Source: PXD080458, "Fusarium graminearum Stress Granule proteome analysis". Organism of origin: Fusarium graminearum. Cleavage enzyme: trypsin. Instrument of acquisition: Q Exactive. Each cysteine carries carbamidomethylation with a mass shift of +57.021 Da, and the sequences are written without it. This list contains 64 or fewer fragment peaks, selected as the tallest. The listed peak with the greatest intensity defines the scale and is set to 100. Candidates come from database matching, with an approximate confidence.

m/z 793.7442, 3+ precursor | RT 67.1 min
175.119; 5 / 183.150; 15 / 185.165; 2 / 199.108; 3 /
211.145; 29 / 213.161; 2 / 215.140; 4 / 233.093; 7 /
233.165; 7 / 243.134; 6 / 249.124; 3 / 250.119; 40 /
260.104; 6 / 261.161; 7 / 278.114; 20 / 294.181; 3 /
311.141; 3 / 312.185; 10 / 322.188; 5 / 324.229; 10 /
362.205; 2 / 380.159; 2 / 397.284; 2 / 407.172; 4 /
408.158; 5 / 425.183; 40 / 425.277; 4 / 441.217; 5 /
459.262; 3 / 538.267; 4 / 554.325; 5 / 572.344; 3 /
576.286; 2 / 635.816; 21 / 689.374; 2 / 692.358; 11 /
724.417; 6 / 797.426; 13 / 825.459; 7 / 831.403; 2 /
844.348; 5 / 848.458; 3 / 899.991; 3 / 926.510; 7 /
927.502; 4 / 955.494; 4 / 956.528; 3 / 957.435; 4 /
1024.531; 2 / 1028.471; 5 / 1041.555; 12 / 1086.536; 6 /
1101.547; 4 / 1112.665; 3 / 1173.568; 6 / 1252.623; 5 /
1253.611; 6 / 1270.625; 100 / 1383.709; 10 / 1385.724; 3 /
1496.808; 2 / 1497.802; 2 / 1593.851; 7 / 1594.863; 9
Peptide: NYFLFTPLLPSCTTGLIEHR - 99%
Mods: only the fixed ones
Molecular formula: C110H167N27O30S
Calculated monoisotopic mass: 2378.2093 Da
Error: +0.6 ppm
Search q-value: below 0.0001
Protein match: NADH:ubiquinone reductase (non-electrogenic) (FUG_LOCUS133109, A0A2H3GJY6)
Protein positions: 143-162
Order taken from the database: N1-Y2, F5-T6, P7-L8, G15-I17, E18-H19
Ion assignments:
175.119; 5 (y_1) / 183.150; 15 (int(PL-28)) / 185.165; 2 (n/a) / 199.108; 3 (int(TP)) /
211.145; 29 (int(PL)) / 213.161; 2 (n/a) / 215.140; 4 (int(IE-28)) / 233.093; 7 (n/a) /
233.165; 7 (int(FL-28)) / 243.134; 6 (int(IE)) / 249.124; 3 (int(FT)) / 250.119; 40 (a_2) /
260.104; 6 (b_2-18) / 261.161; 7 (int(FL)) / 278.114; 20 (b_2) / 294.181; 3 (n/a) /
311.141; 3 (int(YF)) / 312.185; 10 (n/a) / 322.188; 5 (n/a) / 324.229; 10 (int(PLL)) /
362.205; 2 (int(LFT)) / 380.159; 2 (n/a) / 397.284; 2 (n/a) / 407.172; 4 (b_3-18) /
408.158; 5 (b_3-17) / 425.183; 40 (b_3) / 425.277; 4 (int(TPLL)) / 441.217; 5 (y_3) /
459.262; 3 (int(LFTP)) / 538.267; 4 (b_4) / 554.325; 5 (n/a) / 572.344; 3 (n/a) /
576.286; 2 (n/a) / 635.816; 21 (y_11(2+)) / 689.374; 2 (n/a) / 692.358; 11 (y_12(2+)) /
724.417; 6 (y_6) / 797.426; 13 (y_14(2+)) / 825.459; 7 (y_7) / 831.403; 2 (n/a) /
844.348; 5 (n/a) / 848.458; 3 (n/a) / 899.991; 3 (n/a) / 926.510; 7 (y_8) /
927.502; 4 (n/a) / 955.494; 4 (n/a) / 956.528; 3 (n/a) / 957.435; 4 (n/a) /
1024.531; 2 (n/a) / 1028.471; 5 (n/a) / 1041.555; 12 (n/a) / 1086.536; 6 (y_9) /
1101.547; 4 (n/a) / 1112.665; 3 (n/a) / 1173.568; 6 (y_10) / 1252.623; 5 (y_11-18) /
1253.611; 6 (n/a) / 1270.625; 100 (y_11) / 1383.709; 10 (y_12) / 1385.724; 3 (n/a) /
1496.808; 2 (n/a) / 1497.802; 2 (n/a) / 1593.851; 7 (y_14) / 1594.863; 9 (y_14+i)